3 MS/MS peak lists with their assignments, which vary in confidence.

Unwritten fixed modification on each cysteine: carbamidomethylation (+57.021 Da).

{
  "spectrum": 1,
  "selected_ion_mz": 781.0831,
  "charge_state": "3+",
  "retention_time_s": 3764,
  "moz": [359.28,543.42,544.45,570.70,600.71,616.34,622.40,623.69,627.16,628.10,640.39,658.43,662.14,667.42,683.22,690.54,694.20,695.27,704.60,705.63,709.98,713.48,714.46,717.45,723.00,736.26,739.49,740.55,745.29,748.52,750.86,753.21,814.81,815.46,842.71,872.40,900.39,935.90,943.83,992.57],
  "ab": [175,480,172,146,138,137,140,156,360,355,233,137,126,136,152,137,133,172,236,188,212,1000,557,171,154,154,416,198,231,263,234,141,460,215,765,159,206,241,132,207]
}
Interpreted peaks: 359.28 (y3 or b4); 543.42 (y5); 544.45 (y5 iso1); 640.39 (b7-H2O); 658.43 (b7); 713.48 (y7); 714.46 (y7 iso1); 739.49 (b8-H2O); 740.55 (b8-H2O iso1); 814.81 (b16²⁺); 842.71 (y16²⁺)
Proposed peptides:
1. ALSSVTVVGDNEDQNVGIALALR: 0.60

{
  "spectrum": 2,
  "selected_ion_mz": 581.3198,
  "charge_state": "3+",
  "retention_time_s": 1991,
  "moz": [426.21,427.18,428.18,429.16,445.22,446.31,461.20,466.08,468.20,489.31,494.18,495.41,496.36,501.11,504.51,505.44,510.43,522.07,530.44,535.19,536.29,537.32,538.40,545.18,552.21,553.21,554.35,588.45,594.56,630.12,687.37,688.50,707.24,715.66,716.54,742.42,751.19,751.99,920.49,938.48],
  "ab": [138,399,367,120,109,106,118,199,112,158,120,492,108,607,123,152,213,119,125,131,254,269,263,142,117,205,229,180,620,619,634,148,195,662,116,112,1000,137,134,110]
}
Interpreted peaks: 466.08 (y9²⁺); 489.31 (y4); 501.11 (y16³⁺); 530.44 (y10²⁺); 537.32 (b6-H2O); 588.45 (y5); 594.56 (y12²⁺); 630.12 (y13²⁺); 687.37 (y6); 688.50 (y6 iso1); 715.66 (y15²⁺); 751.19 (y16²⁺)
Proposed peptides:
1. QIAGNAGAEGSVVVDKVK: 0.99
Modified residues: none
Formula: C74H128N22O26
Theoretical neutral mass: 1740.9370 Da

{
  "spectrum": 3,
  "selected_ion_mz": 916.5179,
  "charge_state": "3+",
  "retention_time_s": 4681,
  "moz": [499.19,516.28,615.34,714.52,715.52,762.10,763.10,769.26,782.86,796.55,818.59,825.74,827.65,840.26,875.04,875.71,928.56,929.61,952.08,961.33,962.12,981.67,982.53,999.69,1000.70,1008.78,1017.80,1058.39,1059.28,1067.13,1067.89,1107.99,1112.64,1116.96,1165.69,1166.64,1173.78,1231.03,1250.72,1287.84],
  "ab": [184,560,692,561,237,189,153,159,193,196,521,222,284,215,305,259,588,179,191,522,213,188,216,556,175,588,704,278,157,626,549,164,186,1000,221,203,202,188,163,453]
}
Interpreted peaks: 516.28 (y4); 615.34 (y5); 714.52 (y6); 715.52 (y6 iso1); 782.86 (b15²⁺); 818.59 (b16²⁺); 827.65 (y7); 875.04 (b17²⁺); 928.56 (y8); 929.61 (y8 iso1); 952.08 (b19-H2O²⁺); 961.33 (b19²⁺); 981.67 (y9-H2O); 982.53 (y9-NH3); 999.69 (y9); 1000.70 (y9 iso1); 1017.80 (b20²⁺); 1058.39 (b21-H2O²⁺); 1067.13 (b21²⁺); 1112.64 (y10); 1116.96 (b22²⁺); 1173.78 (b23²⁺); 1231.03 (b24²⁺); 1250.72 (b12)
Proposed peptides:
1. SGRPLLIVAEDVEGQALATLVVNNLR: 0.90
Modified residues: none
Formula: C120H207N35O38
Theoretical neutral mass: 2746.5341 Da

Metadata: Enzyme used for proteolysis: trypsin. Run on LTQ Orbitrap XL ETD. Fragment tolerance: 0.5 m/z.